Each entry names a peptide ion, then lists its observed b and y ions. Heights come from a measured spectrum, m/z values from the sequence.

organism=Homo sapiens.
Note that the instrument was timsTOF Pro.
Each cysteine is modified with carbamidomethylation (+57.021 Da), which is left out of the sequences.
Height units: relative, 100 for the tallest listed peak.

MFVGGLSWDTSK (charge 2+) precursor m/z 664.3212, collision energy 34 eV
[950.458,100.00] "y9", [723.331,48.61] "y6",
[1049.526,32.28] "y10", [279.116,26.27] "b2",
[893.436,20.26] "y8", [378.185,16.32] "b3",
[636.299,15.75] "y5", [450.219,13.02] "y4",
[234.145,10.10] "y2", [836.415,9.66] "y7",
[435.206,6.37] "b4", [605.312,4.94] "b6",
[1196.595,4.44] "y11", [492.228,4.08] "b5",
[335.193,3.58] "y3", [1181.530,3.51] "b11",
[692.344,2.86] "b7"

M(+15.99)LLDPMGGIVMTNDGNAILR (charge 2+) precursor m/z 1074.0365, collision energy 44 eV
[973.506,100.00] "y9", [1373.721,51.17] "y13",
[872.458,36.28] "y8", [944.458,34.89] "b9",
[489.238,33.03] "b4", [1104.547,21.40] "y10",
[643.389,13.95] "y6", [1430.742,8.84] "y14",
[1043.526,4.19] "b10"

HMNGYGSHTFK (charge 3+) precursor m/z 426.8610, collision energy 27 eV
[395.229,100.00] "y3", [896.426,76.42] "y8",
[269.107,70.02] "b2", [440.171,46.44] "b4",
[676.341,22.85] "y6"

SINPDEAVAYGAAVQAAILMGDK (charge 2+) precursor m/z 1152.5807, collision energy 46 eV
[676.370,100.00] "y6", [563.286,87.01] "y5",
[727.326,53.86] "b7", [1244.667,52.88] "y13",
[450.202,43.26] "y4", [1478.767,42.31] "y15",
[946.503,41.82] "y9", [319.161,38.94] "y3",
[818.444,37.01] "y8", [656.289,36.06] "b6",
[1116.608,35.11] "y11", [826.394,34.62] "b8",
[1117.516,31.25] "b11", [897.431,29.81] "b9",
[1045.571,29.32] "y10", [1259.590,22.60] "b13",
[1187.645,22.12] "y12", [1188.553,22.12] "b12",
[1577.836,22.12] "y16", [1060.495,21.63] "b10",
[1358.659,21.63] "b14", [527.246,20.19] "b5",
[747.407,17.79] "y7", [1407.730,11.06] "y14"

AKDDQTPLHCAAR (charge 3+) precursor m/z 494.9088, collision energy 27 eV
[642.294,100.00] "y11^2+", [463.237,80.08] "y8^2+",
[614.283,63.96] "y5", [307.645,62.11] "y5^2+",
[412.713,48.34] "y7^2+", [925.467,48.34] "y8",
[330.153,46.44] "b6^2+", [477.224,46.44] "y4",
[824.420,32.69] "y7", [706.341,31.76] "y12^2+",
[659.299,28.44] "b6", [727.367,11.38] "y6",
[435.222,9.48] "b8^2+"

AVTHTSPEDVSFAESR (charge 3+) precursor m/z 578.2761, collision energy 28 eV
[462.231,100.00] "y4", [597.299,95.12] "b6",
[348.669,94.29] "y6^2+", [910.427,74.80] "y8",
[609.299,65.87] "y5", [938.421,50.39] "b9",
[831.392,49.58] "y15^2+", [696.331,47.97] "y6",
[795.400,39.01] "y7"

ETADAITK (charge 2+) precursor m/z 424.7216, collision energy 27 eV
[547.309,100.00] "y5", [719.393,61.43] "y7",
[361.245,56.01] "y3", [432.282,54.20] "y4",
[248.160,52.39] "y2", [417.162,46.39] "b4",
[618.346,46.39] "y6"

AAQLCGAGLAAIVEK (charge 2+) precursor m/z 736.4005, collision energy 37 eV
[488.308,100.00] "y4", [928.546,87.89] "y10",
[1088.577,82.42] "y11", [1201.661,79.10] "y12",
[384.224,71.97] "b4", [276.155,69.24] "y2",
[559.345,66.50] "y5", [800.488,52.73] "y8",
[630.382,50.54] "y6", [1329.719,50.00] "y13",
[271.140,47.80] "b3", [544.255,47.24] "b5",
[672.313,46.70] "b7", [375.224,45.61] "y3",
[842.419,45.04] "b9", [601.276,41.21] "b6",
[871.525,39.55] "y9", [1097.577,34.62] "b12",
[729.335,30.76] "b8", [984.493,28.56] "b11",
[913.456,26.93] "b10", [743.466,25.27] "y7"

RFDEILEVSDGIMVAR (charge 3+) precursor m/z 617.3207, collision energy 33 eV
[903.457,100.00] "b7", [476.265,76.37] "y4",
[848.429,65.92] "y8", [774.414,58.64] "b6",
[345.224,54.10] "y3", [947.498,51.37] "y9",
[661.330,50.93] "b5", [548.246,40.45] "b4",
[1261.606,35.91] "b11", [716.379,29.54] "y13^2+",
[646.370,28.64] "y6", [761.397,26.81] "y7",
[1002.525,18.64] "b8", [589.349,9.55] "y5",
[1076.541,4.54] "y10"

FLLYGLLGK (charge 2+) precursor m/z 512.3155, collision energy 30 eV
[317.218,100.00] "y3", [763.471,94.04] "y7",
[487.324,93.26] "y5", [650.387,81.35] "y6",
[261.160,75.39] "b2", [876.555,64.16] "y8"

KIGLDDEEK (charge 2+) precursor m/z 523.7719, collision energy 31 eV
[805.357,100.00] "y7", [642.346,45.36] "b6",
[900.431,43.82] "b8", [918.441,43.82] "y8",
[276.155,31.96] "y2", [520.225,29.91] "y4",
[771.388,28.34] "b7", [748.336,22.68] "y6"

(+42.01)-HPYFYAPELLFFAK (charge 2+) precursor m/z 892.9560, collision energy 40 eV
[587.261,100.00] "b4", [867.497,68.51] "y7",
[821.362,62.99] "b6", [512.287,62.21] "y4",
[625.371,61.43] "y5", [964.550,60.64] "y8",
[365.218,54.35] "y3", [1047.457,19.69] "b8",
[1035.587,7.09] "y9"

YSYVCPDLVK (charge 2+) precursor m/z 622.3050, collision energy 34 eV
[414.166,100.00] "b3", [830.444,93.46] "y7",
[731.376,90.67] "y6", [359.265,62.60] "y3",
[998.429,53.76] "b8", [1080.539,50.93] "y9",
[993.507,46.26] "y8", [571.345,41.58] "y5",
[513.234,30.37] "b4", [474.292,16.82] "y4"

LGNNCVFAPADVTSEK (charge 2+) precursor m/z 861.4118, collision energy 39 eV
[1064.526,100.00] "y10", [399.199,83.59] "b4",
[846.420,82.86] "y8", [363.187,77.88] "y3",
[917.457,71.44] "y9", [678.330,70.70] "y6",
[876.403,70.70] "b8", [464.235,62.84] "y4",
[658.298,55.71] "b6", [749.368,50.73] "y7",
[1159.520,49.29] "b11", [563.304,46.44] "y5",
[559.229,45.70] "b5", [1163.594,43.58] "y11",
[805.366,32.86] "b7", [1044.493,23.57] "b10",
[1323.625,21.42] "y12"